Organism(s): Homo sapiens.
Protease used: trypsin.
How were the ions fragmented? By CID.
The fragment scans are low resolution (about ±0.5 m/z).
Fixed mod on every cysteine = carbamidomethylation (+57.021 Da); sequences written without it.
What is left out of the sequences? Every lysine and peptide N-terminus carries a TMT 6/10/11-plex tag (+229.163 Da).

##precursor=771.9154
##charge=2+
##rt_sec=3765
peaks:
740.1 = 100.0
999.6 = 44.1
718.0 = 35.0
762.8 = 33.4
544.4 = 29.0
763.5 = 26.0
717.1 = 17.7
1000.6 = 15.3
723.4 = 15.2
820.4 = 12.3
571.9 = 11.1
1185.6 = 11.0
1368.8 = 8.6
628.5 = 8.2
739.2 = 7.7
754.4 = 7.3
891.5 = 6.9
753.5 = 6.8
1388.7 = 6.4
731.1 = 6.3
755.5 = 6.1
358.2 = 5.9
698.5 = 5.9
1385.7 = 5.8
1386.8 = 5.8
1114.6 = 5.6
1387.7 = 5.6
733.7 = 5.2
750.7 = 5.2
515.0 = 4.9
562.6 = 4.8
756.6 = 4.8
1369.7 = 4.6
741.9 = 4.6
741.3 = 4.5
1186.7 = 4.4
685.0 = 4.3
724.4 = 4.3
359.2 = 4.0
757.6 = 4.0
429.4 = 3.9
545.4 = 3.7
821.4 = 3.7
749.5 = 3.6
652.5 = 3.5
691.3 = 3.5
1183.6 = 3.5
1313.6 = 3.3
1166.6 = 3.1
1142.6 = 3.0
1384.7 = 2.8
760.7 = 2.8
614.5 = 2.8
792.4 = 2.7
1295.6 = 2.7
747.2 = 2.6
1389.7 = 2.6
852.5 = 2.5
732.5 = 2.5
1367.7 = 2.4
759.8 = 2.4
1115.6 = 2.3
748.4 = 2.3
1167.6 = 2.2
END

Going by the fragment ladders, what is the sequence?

The precursor m/z of 771.9154 at charge 2+ translates to a neutral mass of 1541.816 Da.

y series (read from the C-terminus; start 19.018, water plus a proton):
y? 652.5: +633.5 = residues not identified by this step
y? 723.4: +70.9 = A
y? 852.5: +129.1 = E
y? 999.6: +147.1 = F
y? 1185.6: +186.0 = a gap that may be W, or A + D, or E + G, or S + V (this step gives no order)
Last y ion to MH+: 357.2 = Q with the terminal +229.16

For the b series, read from the N-terminus and start from a proton (1.007):
b1 358.2: +357.2 = Q with the terminal +229.16
b2 429.4: +71.2 = A
b3 544.4: +115.0 = D
b4 691.3: +146.9 = F
b5 820.4: +129.1 = E
b6 891.5: +71.1 = A
b8 1142.6: +251.1 = a gap that may be H + N (this step gives no order)
b10 1368.8: +226.2 = a gap that may be E + P, or L/I + L/I (this step gives no order)
Beyond the last b ion, up to the whole peptide (MH+, less water): 156.0 = R

Result: QADFEA<gap 251.1><gap 226.2>R, incomplete where a mass is shown.

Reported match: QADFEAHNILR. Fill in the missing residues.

251.1 Da is HN, whose residues add up to 251.102.
226.2 Da is IL, whose residues add up to 226.168.
Total: 1541.815 Da calculated, 1541.816 Da from the precursor.

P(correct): 99%
Assigned peaks: 358.2 (b1), 429.4 (b2), 544.4 (b3), 545.4 (b3 isotope), 571.9 (b8++), 628.5 (b9++), 652.5 (y5), 691.3 (b4), 723.4 (y6), 724.4 (y6 isotope), 762.8 (precursor-H2O++), 792.4 (a5), 820.4 (b5), 821.4 (b5 isotope), 852.5 (y7), 891.5 (b6), 999.6 (y8), 1000.6 (y8 isotope), 1142.6 (b8), 1185.6 (y10), 1186.7 (y10 isotope), 1368.8 (b10), 1369.7 (b10 isotope)